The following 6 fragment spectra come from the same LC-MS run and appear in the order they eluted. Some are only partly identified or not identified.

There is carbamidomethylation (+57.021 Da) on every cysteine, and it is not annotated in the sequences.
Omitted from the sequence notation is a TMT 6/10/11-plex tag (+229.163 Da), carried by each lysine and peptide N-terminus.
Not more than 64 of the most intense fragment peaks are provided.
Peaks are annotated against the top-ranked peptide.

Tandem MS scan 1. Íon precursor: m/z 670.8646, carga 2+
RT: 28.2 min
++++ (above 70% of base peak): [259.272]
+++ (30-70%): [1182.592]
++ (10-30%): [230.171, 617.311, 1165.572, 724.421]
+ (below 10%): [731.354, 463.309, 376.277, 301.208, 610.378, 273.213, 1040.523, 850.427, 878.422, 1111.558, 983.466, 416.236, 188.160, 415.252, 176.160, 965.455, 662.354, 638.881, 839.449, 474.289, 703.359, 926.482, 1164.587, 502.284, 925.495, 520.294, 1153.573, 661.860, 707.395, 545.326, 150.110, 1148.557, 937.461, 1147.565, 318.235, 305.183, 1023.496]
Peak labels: whole tag = 230.171, a1 = 273.213, b1 = 301.208, y1 = 376.277, b2 = 415.252, y2 = 463.309, a3 = 474.289, b3 = 502.284, y3 = 610.378, b4 = 617.311, prec-H2O 2+ = 661.860, prec-NH3 2+ = 662.354, a5 = 703.359, y4-NH3 = 707.395, y4 = 724.421, b5 = 731.354, y5 = 839.449, a6 = 850.427, b6 = 878.422, y6 = 926.482, a7 = 937.461, b7 = 965.455, y7-NH3 = 1023.496, y7 = 1040.523
Likeliest peptide: ANSN(+0.98)NFSK [firm]
Calculated mass: 1339.7138 Da
Protein: Small, acid-soluble spore protein gamma-type (sspE, P07784)
Order taken from the database: none

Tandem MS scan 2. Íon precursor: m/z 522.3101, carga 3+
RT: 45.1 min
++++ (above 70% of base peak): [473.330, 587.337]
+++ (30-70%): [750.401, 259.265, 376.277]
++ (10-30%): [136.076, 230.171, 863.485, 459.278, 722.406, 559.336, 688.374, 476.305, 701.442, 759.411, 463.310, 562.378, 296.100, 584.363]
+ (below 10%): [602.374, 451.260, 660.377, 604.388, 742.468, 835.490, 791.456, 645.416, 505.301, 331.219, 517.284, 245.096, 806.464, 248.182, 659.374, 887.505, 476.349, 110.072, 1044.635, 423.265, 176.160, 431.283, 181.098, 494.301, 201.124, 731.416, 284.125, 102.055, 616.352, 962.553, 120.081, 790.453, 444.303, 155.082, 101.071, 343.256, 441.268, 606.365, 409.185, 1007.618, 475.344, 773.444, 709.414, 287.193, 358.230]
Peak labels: immonium Q = 101.071, immonium E = 102.055, immonium Y = 136.076, whole tag = 230.171, b1 = 331.219, y1 = 376.277, a2 = 431.283, b2-H2O = 441.268, b2 = 459.278, y2 = 473.330, y3-H2O = 584.363, b3 = 587.337, y3 = 602.374, y4 = 701.442, a4 = 722.406, b4 = 750.401, a5 = 835.490, b5 = 863.485, b6 = 962.553
Likeliest peptide: TQQYIVEPK at M+1 [firm]
Calculated mass: 1562.9074 Da
Protein: Uncharacterized protein YcgI (ycgI, O31473)
Order taken from the database: none

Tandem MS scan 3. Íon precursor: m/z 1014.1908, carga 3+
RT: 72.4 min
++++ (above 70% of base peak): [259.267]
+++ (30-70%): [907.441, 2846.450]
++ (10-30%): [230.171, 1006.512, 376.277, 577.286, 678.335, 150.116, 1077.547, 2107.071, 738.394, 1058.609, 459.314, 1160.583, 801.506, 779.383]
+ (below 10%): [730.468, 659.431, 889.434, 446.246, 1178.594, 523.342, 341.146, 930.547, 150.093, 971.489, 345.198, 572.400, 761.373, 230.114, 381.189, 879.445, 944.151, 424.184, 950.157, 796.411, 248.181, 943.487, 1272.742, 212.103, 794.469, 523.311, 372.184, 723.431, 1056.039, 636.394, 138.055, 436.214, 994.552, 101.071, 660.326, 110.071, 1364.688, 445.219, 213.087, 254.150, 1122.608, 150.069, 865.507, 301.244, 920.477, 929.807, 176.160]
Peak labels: immonium Q = 101.071, internal AAS-H2O = 212.103, internal AAS = 230.114, whole tag = 230.171, internal PN(+0.98)Q = 341.146, b1 = 345.198, y1 = 376.277, b2 = 446.246, y2-CH4SO = 459.314, y2 = 523.311, y3-CH4SO = 572.400, b3 = 577.286, y3 = 636.394, y4-CH4SO = 659.431, b4-H2O = 660.326, b4 = 678.335, y4 = 723.431, y5-CH4SO = 730.468, b5-H2O = 761.373, b5 = 779.383, y5 = 794.469, y6-CH4SO = 801.506, y6 = 865.507, a6 = 879.445, b6-H2O = 889.434, b6 = 907.441, y7-CH4SO = 930.547, y7 = 994.552, b7 = 1006.512, y8-CH4SO = 1058.609, b8 = 1077.547, y8 = 1122.608, b9-H2O = 1160.583, b9 = 1178.594, y10-CH4SO = 1272.742, b11 = 1364.688
Likeliest peptide: DTMTTQVATVSPN(+0.98)QTIQEAASLM(+15.99)K [tentative]; DTMTTQVATVSPNQ(+0.98)TIQEAASLM(+15.99)K [speculative]; DTMTTQVATVSPNQTIQEAASLM(+15.99)K at M+1 [speculative]
Protein: CBS domain-containing protein YhcV (yhcV, P54606)

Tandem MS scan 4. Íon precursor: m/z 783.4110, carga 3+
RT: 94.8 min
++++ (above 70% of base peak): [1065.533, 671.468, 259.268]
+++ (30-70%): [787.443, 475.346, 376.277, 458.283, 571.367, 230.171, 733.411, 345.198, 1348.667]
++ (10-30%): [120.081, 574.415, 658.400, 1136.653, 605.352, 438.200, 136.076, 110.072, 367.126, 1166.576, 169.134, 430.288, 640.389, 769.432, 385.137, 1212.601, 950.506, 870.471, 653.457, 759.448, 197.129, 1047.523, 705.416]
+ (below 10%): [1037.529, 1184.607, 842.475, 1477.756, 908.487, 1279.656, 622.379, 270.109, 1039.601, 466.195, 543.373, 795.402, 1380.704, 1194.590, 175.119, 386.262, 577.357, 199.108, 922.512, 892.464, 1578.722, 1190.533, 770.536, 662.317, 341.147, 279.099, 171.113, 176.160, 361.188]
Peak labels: immonium H = 110.072, immonium F = 120.081, immonium Y = 136.076, y1 = 175.119, whole tag = 230.171, b1 = 345.198, a2 = 430.288, b2 = 458.283, a3 = 577.357, b3 = 605.352, a4 = 705.416, b4 = 733.411, y6 = 795.402, a5 = 842.475, b5 = 870.471, y7 = 908.487, y8 = 1037.529, y9 = 1166.576, y10 = 1279.656, y11 = 1380.704, y12 = 1477.756
Likeliest peptide: DLFQHPTIEELTQYVER at M+1 [firm]
Calculated mass: 2346.2059 Da
Order taken from the database: T12-E16

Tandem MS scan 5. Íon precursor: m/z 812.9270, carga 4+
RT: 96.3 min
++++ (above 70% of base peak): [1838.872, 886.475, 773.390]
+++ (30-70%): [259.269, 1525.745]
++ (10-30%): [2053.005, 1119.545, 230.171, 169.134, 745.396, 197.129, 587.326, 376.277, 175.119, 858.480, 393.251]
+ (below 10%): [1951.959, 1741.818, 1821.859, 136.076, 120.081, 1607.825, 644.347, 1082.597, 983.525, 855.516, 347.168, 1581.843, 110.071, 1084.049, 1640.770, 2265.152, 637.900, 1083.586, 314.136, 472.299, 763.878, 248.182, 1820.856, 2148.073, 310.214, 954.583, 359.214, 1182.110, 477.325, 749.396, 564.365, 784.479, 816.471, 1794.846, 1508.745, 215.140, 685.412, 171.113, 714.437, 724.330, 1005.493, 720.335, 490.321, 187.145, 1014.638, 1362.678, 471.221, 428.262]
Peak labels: immonium F = 120.081, immonium Y = 136.076, internal PV-CO = 169.134, internal AV = 171.113, y1 = 175.119, internal LT-CO = 187.145, internal PV = 197.129, internal LT = 215.140, whole tag = 230.171, internal LPV = 310.214, internal PTD = 314.136, y3 = 347.168, b1 = 359.214, b2 = 472.299, b3 = 587.326, b4 = 644.347, internal PTDYSR = 720.335, y6 = 724.330, a5 = 745.396, b5 = 773.390, a6 = 858.480, b6 = 886.475, b7 = 983.525, b8 = 1082.597, y10 = 1119.545, y12 = 1362.678, y13 = 1525.745, y14 = 1640.770, y15 = 1741.818, y16-H2O = 1820.856, y16-NH3 = 1821.859, y16 = 1838.872, y17 = 1951.959, y18 = 2053.005, y19-H2O = 2148.073, y20 = 2265.152
Likeliest peptide: ELDGELPVLTLPTDYSRPAVQTFEGDR at M+1 [firm]
Calculated mass: 3246.6611 Da
Protein: Surfactin synthase subunit 1 (srfAA, P27206)
Order taken from the database: S16-R17, P18-Q21, T22-E24, G25-D26

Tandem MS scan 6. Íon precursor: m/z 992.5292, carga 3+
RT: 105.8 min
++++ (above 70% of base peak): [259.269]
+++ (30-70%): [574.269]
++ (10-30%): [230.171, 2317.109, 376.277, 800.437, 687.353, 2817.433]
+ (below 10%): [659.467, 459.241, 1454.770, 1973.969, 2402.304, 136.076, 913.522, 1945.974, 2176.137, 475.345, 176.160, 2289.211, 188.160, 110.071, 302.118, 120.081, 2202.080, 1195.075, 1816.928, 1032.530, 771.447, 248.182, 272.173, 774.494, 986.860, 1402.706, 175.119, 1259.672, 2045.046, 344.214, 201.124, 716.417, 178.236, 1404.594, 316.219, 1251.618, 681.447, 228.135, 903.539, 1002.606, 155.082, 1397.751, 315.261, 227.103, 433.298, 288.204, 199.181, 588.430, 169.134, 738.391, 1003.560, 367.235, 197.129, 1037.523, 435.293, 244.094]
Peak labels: immonium F = 120.081, immonium Y = 136.076, internal GP = 155.082, internal IS = 201.124, whole tag = 230.171, a1 = 316.219, b1 = 344.214, y1 = 376.277, b2 = 459.241, y2 = 475.345, b3 = 574.269, y3 = 588.430, y4 = 659.467, b4 = 687.353, y5 = 774.494, b5 = 800.437, y6 = 903.539, b6 = 913.522, prec-NH3 3+ = 986.860, y7 = 1002.606, y10 = 1397.751, y11 = 1454.770, a16 = 1945.974, b16 = 1973.969, y17-H2O = 2045.046, y18 = 2176.137, b18 = 2202.080, y19 = 2289.211, b19 = 2317.109, y20 = 2402.304
Likeliest peptide: NDDIIISSGYTIGPFEVEDALVK + a sodium ion in place of a proton (+21.982 Da) (site open) [good]
Protein: Uncharacterized acyl--CoA ligase YtcI (ytcI, C0SPB0)

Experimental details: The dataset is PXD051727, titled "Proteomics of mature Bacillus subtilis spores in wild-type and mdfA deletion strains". Sample from Bacillus subtilis PY79. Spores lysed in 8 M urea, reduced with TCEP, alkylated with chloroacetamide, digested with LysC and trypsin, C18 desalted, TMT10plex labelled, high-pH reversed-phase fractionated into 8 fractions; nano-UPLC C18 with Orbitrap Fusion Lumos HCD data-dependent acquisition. Peptides were generated by digestion with trypsin.